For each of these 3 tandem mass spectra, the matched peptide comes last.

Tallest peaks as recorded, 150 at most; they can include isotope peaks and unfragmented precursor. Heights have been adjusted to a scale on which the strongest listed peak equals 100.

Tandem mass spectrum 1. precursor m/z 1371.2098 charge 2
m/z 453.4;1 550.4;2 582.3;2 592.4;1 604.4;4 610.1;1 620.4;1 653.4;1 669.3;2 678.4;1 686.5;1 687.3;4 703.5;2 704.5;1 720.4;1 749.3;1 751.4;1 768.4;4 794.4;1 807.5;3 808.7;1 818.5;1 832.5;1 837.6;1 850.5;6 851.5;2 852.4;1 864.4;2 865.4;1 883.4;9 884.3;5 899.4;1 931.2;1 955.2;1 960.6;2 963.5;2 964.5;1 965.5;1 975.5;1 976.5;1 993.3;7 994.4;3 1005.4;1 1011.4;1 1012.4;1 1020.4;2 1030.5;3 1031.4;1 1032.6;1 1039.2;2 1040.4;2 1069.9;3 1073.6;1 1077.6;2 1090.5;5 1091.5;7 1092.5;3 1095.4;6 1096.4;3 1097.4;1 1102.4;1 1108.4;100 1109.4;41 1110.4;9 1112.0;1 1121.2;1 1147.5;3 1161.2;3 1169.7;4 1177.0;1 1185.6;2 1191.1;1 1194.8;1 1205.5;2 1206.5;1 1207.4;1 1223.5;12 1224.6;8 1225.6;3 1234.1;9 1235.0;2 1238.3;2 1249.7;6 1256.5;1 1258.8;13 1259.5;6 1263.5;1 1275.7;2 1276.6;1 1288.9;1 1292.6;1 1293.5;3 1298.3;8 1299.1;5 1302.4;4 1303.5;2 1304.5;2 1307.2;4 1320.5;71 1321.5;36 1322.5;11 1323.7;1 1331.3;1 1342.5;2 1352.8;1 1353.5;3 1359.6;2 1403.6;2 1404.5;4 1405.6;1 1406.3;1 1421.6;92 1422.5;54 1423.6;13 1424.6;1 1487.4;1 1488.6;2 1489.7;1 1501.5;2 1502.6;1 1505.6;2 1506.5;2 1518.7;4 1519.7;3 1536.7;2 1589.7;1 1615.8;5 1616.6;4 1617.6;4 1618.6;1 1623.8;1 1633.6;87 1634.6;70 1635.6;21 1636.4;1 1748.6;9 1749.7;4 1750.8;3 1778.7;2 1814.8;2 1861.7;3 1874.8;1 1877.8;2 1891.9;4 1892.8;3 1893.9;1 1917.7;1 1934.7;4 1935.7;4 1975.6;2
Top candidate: PKPVKQEGEDPDPTPYLFVSLEQK (firm, 99%)
Modifications: none | Matched intensity: 69%
Peak labels: 850.5 (y7), 1223.5 (y10), 1421.6 (y12), 1536.7 (y13), 1633.6 (y14), 1748.6 (y15), 1934.7 (y17), 1258.8 (y22^2), 993.3 (b9), 1108.4 (b10), 1320.5 (b12), 1891.9 (b17), 1234.1 (b22^2), 1404.5 (y12-NH3), 1090.5 (b10-H2O), 1091.5 (b10-NH3), 1302.4 (b12-H2O), 1501.5 (b14-NH3), 851.5 (y7 isotope), 994.4 (b9 isotope), 1092.5 (b10-NH3 isotope), 1109.4 (b10 isotope), 1224.6 (y10 isotope), 1321.5 (b12 isotope), 1405.6 (y12-NH3 isotope), 1422.5 (y12 isotope), 1502.6 (b14-NH3 isotope), 1634.6 (y14 isotope), 1749.7 (y15 isotope), 1892.8 (b17 isotope), 1935.7 (y17 isotope)

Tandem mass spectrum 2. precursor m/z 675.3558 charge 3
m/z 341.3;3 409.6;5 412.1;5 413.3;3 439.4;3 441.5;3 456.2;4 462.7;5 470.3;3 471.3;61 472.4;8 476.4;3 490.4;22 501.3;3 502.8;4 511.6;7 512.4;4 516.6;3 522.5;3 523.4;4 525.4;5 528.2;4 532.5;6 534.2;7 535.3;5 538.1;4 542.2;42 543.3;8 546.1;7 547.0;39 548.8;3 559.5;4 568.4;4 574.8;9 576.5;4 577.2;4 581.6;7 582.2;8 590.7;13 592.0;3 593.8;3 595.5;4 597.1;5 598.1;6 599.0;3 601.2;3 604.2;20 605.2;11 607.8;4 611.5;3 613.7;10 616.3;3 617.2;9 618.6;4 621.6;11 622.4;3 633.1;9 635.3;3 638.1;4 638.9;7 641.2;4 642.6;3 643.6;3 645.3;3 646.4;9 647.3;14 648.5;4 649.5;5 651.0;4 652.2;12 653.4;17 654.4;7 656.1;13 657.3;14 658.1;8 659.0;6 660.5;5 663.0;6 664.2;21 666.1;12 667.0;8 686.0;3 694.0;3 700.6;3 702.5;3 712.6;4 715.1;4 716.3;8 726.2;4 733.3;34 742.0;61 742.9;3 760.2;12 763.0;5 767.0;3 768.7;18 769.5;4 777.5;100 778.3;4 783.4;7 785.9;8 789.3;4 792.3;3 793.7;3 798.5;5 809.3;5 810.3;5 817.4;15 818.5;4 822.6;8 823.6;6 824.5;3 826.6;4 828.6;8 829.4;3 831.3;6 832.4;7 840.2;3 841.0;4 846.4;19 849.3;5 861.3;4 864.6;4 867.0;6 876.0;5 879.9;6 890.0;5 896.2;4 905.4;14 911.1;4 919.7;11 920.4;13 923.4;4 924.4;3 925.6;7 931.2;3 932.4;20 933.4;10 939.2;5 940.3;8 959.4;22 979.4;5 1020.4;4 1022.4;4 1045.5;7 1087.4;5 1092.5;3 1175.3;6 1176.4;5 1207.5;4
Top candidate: GQPRPAPQFLDFQAPQAR (firm, 99%)
Modifications: none | Matched intensity: 40%
Peak labels: 471.3 (y4), 542.2 (y5), 817.4 (y7), 932.4 (y8), 1045.5 (y9), 920.4 (y16^2), 613.7 (y16^3), 832.4 (b8), 490.4 (b9^2), 1092.5 (b10), 547.0 (b10^2), 604.2 (b11^2), 742.0 (b13^2), 777.5 (b14^2), 653.4 (y6-NH3), 733.3 (b13-H2O^2 or b13-NH3^2), 472.4 (y4 isotope), 543.3 (y5 isotope), 654.4 (y6-NH3 isotope), 818.5 (y7 isotope), 933.4 (y8 isotope)

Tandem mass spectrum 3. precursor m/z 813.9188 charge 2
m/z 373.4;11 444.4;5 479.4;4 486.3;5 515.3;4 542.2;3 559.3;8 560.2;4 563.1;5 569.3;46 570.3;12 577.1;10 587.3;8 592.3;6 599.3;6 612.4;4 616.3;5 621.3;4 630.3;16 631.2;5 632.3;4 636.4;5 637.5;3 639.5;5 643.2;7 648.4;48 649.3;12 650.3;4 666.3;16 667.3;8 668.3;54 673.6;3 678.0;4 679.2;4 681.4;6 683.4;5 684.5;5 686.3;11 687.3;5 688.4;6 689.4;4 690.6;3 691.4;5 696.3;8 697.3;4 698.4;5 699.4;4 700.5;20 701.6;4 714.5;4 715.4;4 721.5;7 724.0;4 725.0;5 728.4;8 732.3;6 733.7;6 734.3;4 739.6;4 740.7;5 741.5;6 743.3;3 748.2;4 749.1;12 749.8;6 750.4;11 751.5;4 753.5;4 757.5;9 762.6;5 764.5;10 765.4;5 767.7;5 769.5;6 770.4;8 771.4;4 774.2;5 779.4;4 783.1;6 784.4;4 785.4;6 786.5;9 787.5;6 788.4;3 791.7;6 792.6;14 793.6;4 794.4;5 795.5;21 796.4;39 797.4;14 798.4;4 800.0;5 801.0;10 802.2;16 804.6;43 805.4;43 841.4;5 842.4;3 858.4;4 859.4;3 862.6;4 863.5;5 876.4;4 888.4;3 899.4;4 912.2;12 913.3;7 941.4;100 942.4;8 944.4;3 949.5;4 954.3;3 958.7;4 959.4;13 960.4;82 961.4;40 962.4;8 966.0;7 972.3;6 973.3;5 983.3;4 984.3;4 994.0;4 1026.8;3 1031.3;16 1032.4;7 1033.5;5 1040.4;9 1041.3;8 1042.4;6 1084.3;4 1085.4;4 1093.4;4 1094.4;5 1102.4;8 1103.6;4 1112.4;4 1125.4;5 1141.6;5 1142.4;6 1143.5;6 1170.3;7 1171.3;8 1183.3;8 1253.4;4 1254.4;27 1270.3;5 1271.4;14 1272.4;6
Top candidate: (ac)-AATAETVPETVAAPEK (firm, 99%)
Modifications: acetylation on the N-terminus | Matched intensity: 26%
Peak labels: 515.3 (y5), 941.4 (y9), 1040.4 (y10), 1141.6 (y11), 757.5 (y15^2), 686.3 (b7), 912.2 (b9), 1112.4 (b11), 1254.4 (b13), 569.3 (b6-H2O), 668.3 (b7-H2O), 1094.4 (b11-H2O), 804.6 (parent-H2O^2), 570.3 (b6-H2O isotope), 687.3 (b7 isotope), 913.3 (b9 isotope), 942.4 (y9 isotope)

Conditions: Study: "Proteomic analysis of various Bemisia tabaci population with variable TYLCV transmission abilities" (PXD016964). The analysed material came from Bemisia tabaci. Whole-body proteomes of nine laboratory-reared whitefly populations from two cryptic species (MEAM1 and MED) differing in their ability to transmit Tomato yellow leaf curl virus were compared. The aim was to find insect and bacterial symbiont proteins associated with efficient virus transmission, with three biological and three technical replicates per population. Recorded for this sample: material: whole adult insects; medium: cotton seedlings. Enzyme: trypsin. Analysis was carried out on LTQ Orbitrap Velos. Low-resolution MS/MS; allow 0.5 m/z on fragment masses.